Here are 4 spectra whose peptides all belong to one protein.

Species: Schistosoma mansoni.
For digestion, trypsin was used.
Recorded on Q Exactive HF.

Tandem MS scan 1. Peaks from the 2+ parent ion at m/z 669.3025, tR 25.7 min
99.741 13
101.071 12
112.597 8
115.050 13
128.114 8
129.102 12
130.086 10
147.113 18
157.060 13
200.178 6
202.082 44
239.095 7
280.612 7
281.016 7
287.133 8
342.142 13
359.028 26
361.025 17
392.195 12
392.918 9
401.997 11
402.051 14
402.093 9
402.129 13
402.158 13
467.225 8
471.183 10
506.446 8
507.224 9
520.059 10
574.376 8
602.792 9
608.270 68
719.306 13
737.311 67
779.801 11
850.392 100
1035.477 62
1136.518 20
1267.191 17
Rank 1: SNTGQIETDNMK
P(correct): 99%
Interpreted peaks: immonium Q 101.071; y1-18 129.102; y1-17 130.086; y1 147.113; b2 202.082; internal TGQ 287.133; b4-18 342.142; y3 392.195; b5-17 471.183; y4 507.224; y5 608.270; y6-18 719.306; y6 737.311; y7 850.392; y9 1035.477; y10 1136.518

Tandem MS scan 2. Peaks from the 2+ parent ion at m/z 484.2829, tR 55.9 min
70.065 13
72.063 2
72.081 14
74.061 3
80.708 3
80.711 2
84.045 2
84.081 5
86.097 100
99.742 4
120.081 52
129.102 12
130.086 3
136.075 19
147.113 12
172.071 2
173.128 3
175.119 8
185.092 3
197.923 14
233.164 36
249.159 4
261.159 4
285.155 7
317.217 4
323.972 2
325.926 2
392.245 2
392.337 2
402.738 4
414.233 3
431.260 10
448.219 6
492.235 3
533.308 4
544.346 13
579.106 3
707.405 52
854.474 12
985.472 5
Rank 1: LFYINGLK
P(correct): 99%
Interpreted peaks: immonium K-17 84.081; immonium L/I 86.097; immonium F 120.081; y1-18 129.102; y1-17 130.086; immonium Y 136.075; y1 147.113; internal NG 172.071; a2 233.164; b2 261.159; internal ING 285.155; y3 317.217; y4-17 414.233; y4 431.260; internal YING 448.219; y5 544.346; y6 707.405; y7 854.474

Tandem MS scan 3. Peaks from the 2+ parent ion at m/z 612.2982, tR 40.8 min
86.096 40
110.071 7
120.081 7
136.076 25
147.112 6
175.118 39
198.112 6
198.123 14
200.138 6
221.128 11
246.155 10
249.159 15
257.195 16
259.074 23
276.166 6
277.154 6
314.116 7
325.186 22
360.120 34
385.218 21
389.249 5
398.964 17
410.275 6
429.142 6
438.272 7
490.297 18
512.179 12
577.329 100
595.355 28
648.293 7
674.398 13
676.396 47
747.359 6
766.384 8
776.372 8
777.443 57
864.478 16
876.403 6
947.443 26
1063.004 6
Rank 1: (pyro)-QM(ox)TSTVSTLTR
P(correct): 99%
Interpreted peaks: immonium L/I 86.096; y1 175.118; b2 259.074; y2 276.166; b3 360.120; y3 389.249; b4-18 429.142; y4 490.297; y5 577.329; y6 676.396; y7 777.443; y8 864.478

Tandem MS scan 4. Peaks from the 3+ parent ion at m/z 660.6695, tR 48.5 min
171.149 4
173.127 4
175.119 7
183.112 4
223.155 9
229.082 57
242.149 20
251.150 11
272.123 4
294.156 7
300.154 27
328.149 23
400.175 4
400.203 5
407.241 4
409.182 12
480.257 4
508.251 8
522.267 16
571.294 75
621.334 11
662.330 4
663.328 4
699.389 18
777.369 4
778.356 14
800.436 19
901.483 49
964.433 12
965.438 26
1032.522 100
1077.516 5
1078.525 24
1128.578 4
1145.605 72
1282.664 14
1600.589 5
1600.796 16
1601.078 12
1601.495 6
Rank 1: (ac)-GEVVDGVHLMTTKPNQGR
P(correct): 99%
Interpreted peaks: y1 175.119; internal HL-28 223.155; b2 229.082; internal HL 251.150; internal VDG 272.123; internal GVH 294.156; a3 300.154; b3 328.149; internal GVHL 407.241; internal DGVH 409.182; y9-17^2 508.251; y5 571.294; y6 699.389; y7 800.436; y8 901.483; y9 1032.522; y10-17 1128.578; y10 1145.605; y11 1282.664

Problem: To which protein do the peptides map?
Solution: Caspase-3 (C4Q500).

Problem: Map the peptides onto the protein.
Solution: GEVVDGVHLMTTKPNQGR (2-19), SNTGQIETDNMK (265-276), QMTSTVSTLTR (277-287), LFYINGLK (288-295).

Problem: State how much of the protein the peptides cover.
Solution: That is 49 of 296 residues, so 17%.